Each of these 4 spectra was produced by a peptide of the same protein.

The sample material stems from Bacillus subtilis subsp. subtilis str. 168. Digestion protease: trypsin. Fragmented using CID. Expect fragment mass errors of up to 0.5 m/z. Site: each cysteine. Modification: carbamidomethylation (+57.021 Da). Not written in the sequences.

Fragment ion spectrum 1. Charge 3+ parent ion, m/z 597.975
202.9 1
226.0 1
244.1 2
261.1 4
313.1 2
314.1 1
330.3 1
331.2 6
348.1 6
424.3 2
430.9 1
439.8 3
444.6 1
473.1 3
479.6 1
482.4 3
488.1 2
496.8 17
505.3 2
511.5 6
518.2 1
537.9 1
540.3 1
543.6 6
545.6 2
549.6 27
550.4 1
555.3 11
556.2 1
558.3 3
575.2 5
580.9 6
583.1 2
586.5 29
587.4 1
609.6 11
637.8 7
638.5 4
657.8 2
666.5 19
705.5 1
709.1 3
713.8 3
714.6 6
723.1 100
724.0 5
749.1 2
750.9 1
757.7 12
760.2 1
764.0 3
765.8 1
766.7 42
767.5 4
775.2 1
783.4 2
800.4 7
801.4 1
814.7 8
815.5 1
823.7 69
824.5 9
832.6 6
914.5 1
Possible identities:
- KHSKPTQANPQGGISNQ: almost certain, 99%
Fragment matches:
202.9 1 ?
226.0 1 ?
244.1 2 ?
261.1 4 y2
313.1 2 ?
314.1 1 ?
330.3 1 ?
331.2 6 ?
348.1 6 y3
424.3 2 ?
430.9 1 ?
439.8 3 b8^2
444.6 1 ?
473.1 3 ?
479.6 1 ?
482.4 3 ?
488.1 2 ?
496.8 17 b9^2
505.3 2 ?
511.5 6 ?
518.2 1 ?
537.9 1 ?
540.3 1 ?
543.6 6 ?
545.6 2 ?
549.6 27 ?
550.4 1 ?
555.3 11 y16^3
556.2 1 ?
558.3 3 y6-17
575.2 5 y6
580.9 6 ?
583.1 2 ?
586.5 29 ?
587.4 1 ?
609.6 11 b11^2
637.8 7 b12^2
638.5 4 ?
657.8 2 ?
666.5 19 b13^2
705.5 1 ?
709.1 3 ?
713.8 3 b14-18^2
714.6 6 ?
723.1 100 b14^2
724.0 5 ?
749.1 2 ?
750.9 1 ?
757.7 12 b15-18^2 or b15-17^2
760.2 1 ?
764.0 3 y15^2
765.8 1 ?
766.7 42 b15^2
767.5 4 ?
775.2 1 ?
783.4 2 ?
800.4 7 y8
801.4 1 y8 iso1
814.7 8 ?
815.5 1 ?
823.7 69 b16^2
824.5 9 ?
832.6 6 y16^2
914.5 1 ?

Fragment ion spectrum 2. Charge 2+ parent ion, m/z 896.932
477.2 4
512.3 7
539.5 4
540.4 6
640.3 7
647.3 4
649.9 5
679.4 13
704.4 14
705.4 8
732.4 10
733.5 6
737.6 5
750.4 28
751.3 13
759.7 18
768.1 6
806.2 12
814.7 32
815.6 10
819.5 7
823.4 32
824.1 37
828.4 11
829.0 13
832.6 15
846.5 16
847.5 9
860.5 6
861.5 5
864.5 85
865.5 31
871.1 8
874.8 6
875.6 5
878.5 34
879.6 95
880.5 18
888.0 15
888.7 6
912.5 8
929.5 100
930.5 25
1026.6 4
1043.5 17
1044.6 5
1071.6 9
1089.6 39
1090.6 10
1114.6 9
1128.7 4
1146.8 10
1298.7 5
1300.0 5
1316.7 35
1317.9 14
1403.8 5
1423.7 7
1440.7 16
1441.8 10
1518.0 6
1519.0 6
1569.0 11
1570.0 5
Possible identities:
- HSKPTQANPQGGISNQE: almost certain, 99%
Fragment matches:
477.2 4 y4
512.3 7 ?
539.5 4 ?
540.4 6 ?
640.3 7 ?
647.3 4 y6
649.9 5 ?
679.4 13 b6
704.4 14 y7
705.4 8 y7 iso1
732.4 10 b7-18
733.5 6 ?
737.6 5 ?
750.4 28 b7
751.3 13 b7 iso1
759.7 18 b15^2
768.1 6 ?
806.2 12 ?
814.7 32 ?
815.6 10 ?
819.5 7 y16-18^2
823.4 32 b16^2
824.1 37 ?
828.4 11 y16^2
829.0 13 ?
832.6 15 y8
846.5 16 b8-18
847.5 9 b8-18 iso1
860.5 6 ?
861.5 5 ?
864.5 85 b8
865.5 31 b8 iso1
871.1 8 ?
874.8 6 ?
875.6 5 ?
878.5 34 ?
879.6 95 ?
880.5 18 ?
888.0 15 p-18^2
888.7 6 ?
912.5 8 y9-17
929.5 100 y9
930.5 25 y9 iso1
1026.6 4 y10-17
1043.5 17 y10
1044.6 5 y10 iso1
1071.6 9 b10-18
1089.6 39 b10
1090.6 10 b10 iso1
1114.6 9 y11
1128.7 4 b11-18
1146.8 10 b11
1298.7 5 b13-18
1300.0 5 ?
1316.7 35 b13
1317.9 14 b13 iso1
1403.8 5 b14
1423.7 7 y14-17
1440.7 16 y14
1441.8 10 y14 iso1
1518.0 6 b15
1519.0 6 b15 iso1
1569.0 11 y15
1570.0 5 y15 iso1

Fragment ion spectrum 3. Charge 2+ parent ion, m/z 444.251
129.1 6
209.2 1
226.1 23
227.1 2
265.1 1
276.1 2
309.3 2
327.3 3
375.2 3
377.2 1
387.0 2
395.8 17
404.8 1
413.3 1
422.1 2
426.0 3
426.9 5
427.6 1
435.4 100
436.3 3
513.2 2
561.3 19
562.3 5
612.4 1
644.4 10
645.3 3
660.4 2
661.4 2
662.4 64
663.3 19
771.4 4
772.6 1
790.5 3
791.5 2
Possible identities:
- PKTGEVTR: almost certain, 99%
Fragment matches:
129.1 6 ?
209.2 1 b2-17
226.1 23 b2
227.1 2 ?
265.1 1 ?
276.1 2 y2
309.3 2 b3-18
327.3 3 b3
375.2 3 y3
377.2 1 ?
387.0 2 ?
395.8 17 y7^2
404.8 1 ?
413.3 1 ?
422.1 2 ?
426.0 3 ?
426.9 5 ?
427.6 1 ?
435.4 100 p-18^2
436.3 3 ?
513.2 2 b5
561.3 19 y5
562.3 5 y5 iso1
612.4 1 b6
644.4 10 y6-18
645.3 3 ?
660.4 2 ?
661.4 2 ?
662.4 64 y6
663.3 19 y6 iso1
771.4 4 ?
772.6 1 ?
790.5 3 y7
791.5 2 y7 iso1

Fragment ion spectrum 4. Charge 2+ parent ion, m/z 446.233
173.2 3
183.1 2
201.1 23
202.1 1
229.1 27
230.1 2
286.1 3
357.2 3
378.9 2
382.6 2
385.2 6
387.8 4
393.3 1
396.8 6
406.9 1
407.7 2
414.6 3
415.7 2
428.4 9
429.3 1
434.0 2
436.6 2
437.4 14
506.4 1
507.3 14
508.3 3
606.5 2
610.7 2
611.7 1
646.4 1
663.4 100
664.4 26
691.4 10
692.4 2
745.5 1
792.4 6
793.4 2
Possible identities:
- VEGVNM(+15.99)VK: almost certain, 99%
Fragment matches:
173.2 3 ?
183.1 2 ?
201.1 23 a2
202.1 1 ?
229.1 27 b2
230.1 2 ?
286.1 3 b3
357.2 3 a4
378.9 2 ?
382.6 2 ?
385.2 6 b4
387.8 4 y7-18^2
393.3 1 ?
396.8 6 y7^2
406.9 1 ?
407.7 2 ?
414.6 3 ?
415.7 2 ?
428.4 9 ?
429.3 1 ?
434.0 2 ?
436.6 2 ?
437.4 14 p-18^2
506.4 1 ?
507.3 14 y4
508.3 3 y4 iso1
606.5 2 y5
610.7 2 ?
611.7 1 ?
646.4 1 ?
663.4 100 y6
664.4 26 y6 iso1
691.4 10 ?
692.4 2 ?
745.5 1 ?
792.4 6 y7
793.4 2 y7 iso1

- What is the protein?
  Large ribosomal subunit protein uL24 (rplX, P0CI78).

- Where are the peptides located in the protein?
  VEGVNMVK (35-42), KHSKPTQANPQGGISNQ (43-59), HSKPTQANPQGGISNQE (44-60), PKTGEVTR (73-80).

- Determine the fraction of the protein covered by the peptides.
  The peptides include 34 of the 103 residues of the protein (33%).